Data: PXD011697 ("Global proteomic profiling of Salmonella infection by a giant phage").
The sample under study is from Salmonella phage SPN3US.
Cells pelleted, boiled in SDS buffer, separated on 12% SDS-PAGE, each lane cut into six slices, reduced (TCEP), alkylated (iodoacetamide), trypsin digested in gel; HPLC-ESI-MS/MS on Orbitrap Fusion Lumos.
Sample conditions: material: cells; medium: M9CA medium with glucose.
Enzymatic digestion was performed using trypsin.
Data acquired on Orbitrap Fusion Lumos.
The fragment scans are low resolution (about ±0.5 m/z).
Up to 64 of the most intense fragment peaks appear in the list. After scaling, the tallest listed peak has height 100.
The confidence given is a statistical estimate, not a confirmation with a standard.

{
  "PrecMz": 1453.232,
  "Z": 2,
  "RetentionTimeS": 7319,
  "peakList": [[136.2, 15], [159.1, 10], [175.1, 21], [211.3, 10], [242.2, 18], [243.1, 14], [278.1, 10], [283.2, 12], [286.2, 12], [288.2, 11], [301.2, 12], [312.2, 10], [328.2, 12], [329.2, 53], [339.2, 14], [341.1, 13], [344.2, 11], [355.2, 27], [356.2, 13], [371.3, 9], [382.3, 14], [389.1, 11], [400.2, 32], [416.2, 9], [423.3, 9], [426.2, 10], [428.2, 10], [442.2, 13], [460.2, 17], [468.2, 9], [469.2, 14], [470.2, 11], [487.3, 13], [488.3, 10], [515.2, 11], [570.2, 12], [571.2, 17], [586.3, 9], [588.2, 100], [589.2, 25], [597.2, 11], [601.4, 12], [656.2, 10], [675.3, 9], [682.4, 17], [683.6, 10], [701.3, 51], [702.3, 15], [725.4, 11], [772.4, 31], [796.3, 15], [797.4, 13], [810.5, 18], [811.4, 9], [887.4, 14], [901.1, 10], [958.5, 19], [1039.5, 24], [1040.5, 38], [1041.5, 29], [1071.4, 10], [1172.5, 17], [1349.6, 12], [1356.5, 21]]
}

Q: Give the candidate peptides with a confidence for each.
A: VWSAAASTGEEPYSIAITLADALGMAPGR, near certain, 99%

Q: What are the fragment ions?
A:
y6+	588.2
y3+	329.2
y7+	701.3
y4+	400.2
y8+	772.4
b3-H2O+	355.2
y6+ isotope	589.2
y1+	175.1
y10+	958.5
y6-NH3+	571.2
y12+	1172.5
immonium Y	136.2
y7+ isotope	702.3
y9+	887.4
a5+	487.3
b2+	286.2
y6-H2O+	570.2
b13+	1349.6
b5+	515.2
immonium W	159.1
b4-H2O+	426.2
b11-H2O+ or y11+	1071.4
a4+	416.2
b6+	586.3

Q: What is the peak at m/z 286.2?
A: m/z 286.2 is labelled b2+, which refers to the first 2 residues (VW), charge 1+.